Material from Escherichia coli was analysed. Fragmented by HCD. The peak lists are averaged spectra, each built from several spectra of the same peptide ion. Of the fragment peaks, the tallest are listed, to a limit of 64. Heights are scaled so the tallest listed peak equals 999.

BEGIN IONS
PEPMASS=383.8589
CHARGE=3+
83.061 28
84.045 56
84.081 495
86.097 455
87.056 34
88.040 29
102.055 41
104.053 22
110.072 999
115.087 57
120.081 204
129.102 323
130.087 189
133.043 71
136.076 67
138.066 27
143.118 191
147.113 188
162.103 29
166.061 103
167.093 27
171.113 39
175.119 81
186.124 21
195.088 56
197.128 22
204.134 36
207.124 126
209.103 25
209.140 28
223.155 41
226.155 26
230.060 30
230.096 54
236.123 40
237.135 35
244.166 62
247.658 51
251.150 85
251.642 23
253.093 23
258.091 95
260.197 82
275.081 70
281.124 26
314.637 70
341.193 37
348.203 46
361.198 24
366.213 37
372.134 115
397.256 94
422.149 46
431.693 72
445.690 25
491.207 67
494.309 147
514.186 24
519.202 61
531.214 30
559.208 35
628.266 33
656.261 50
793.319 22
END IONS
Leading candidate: PC(+57.02)NFHPHLK
Probability correct: 0.99
Modifications: carbamidomethylation on C2 | Elemental formula: C52H76N16O12S | Calculated monoisotopic mass: 1148.5549 Da | Bonds covered: 7 of 8 | Protein's organism: Escherichia coli | Order not fixed by the main ion series: P1-C2
Assignments:
- 84.081: Imm-K-NH3
- 86.097: Imm-L/I
- 87.056: Imm-N
- 110.072: Imm-H
- 120.081: Imm-F
- 129.102: y1-H2O
- 130.087: y1-NH3
- 133.043: Imm-C(cam)
- 147.113: y1
- 223.155: internal HL-CO
- 230.096: a2
- 247.658: y4²⁺
- 251.150: internal HL
- 258.091: b2
- 260.197: y2
- 275.081: internal C(+57.02)N
- 348.203: internal PHL
- 372.134: b3
- 397.256: y3
- 422.149: internal C(+57.02)NF
- 445.690: b7²⁺
- 491.207: a4
- 494.309: y4
- 519.202: b4
- 559.208: internal C(+57.02)NFH
- 628.266: a5
- 656.261: b5